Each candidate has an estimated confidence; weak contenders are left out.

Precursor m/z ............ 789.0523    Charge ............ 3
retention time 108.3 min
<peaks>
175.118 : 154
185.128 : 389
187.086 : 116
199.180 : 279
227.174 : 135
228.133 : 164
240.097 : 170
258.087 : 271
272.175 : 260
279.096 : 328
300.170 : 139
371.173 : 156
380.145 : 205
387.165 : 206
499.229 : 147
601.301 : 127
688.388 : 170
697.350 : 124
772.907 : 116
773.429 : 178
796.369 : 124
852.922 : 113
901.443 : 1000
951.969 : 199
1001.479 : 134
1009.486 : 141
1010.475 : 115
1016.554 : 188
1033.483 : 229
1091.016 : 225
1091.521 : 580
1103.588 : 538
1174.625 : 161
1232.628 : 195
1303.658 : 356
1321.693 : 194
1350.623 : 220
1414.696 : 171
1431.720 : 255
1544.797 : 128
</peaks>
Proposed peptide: AIYDTPC(cam)IQAESDKWQQALK - very high, 99%
Formula: C104H161N27O34S | Theoretical neutral mass: 2364.1420 Da | Backbone bonds with an ion: 12 of 19 | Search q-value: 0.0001 | Taxon: Mus musculus | Precursor neutral mass: 2364.135 Da | Stretches of unproven order: A1-I2, D13-K14, W15-K20
Matched peaks:
<peaks>
175.118 : 154 unassigned
185.128 : 389 b2
187.086 : 116 unassigned
199.180 : 279 unassigned
227.174 : 135 unassigned
228.133 : 164 unassigned
240.097 : 170 unassigned
258.087 : 271 unassigned
272.175 : 260 unassigned
279.096 : 328 internal YD
300.170 : 139 unassigned
371.173 : 156 internal PC(cam)I
380.145 : 205 internal YDT
387.165 : 206 unassigned
499.229 : 147 internal PC(cam)IQ
601.301 : 127 unassigned
688.388 : 170 unassigned
697.350 : 124 unassigned
772.907 : 116 y13^2+
773.429 : 178 y6
796.369 : 124 unassigned
852.922 : 113 y14^2+
901.443 : 1000 y15^2+
951.969 : 199 y16^2+
1001.479 : 134 unassigned
1009.486 : 141 y17^2+
1010.475 : 115 unassigned
1016.554 : 188 y8
1033.483 : 229 unassigned
1091.016 : 225 y18^2+
1091.521 : 580 unassigned
1103.588 : 538 y9
1174.625 : 161 unassigned
1232.628 : 195 y10
1303.658 : 356 y11
1321.693 : 194 unassigned
1350.623 : 220 unassigned
1414.696 : 171 y12-NH3
1431.720 : 255 y12
1544.797 : 128 y13
</peaks>

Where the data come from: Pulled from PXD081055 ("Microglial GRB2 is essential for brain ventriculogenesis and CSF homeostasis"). The material is from Mus musculus. Recorded for this sample: material: whole brain; genotype: wild type (Grb2 fl/fl control). Digest: trypsin. Tandem mass spectra were obtained on Q Exactive Plus by means of HCD fragmentation.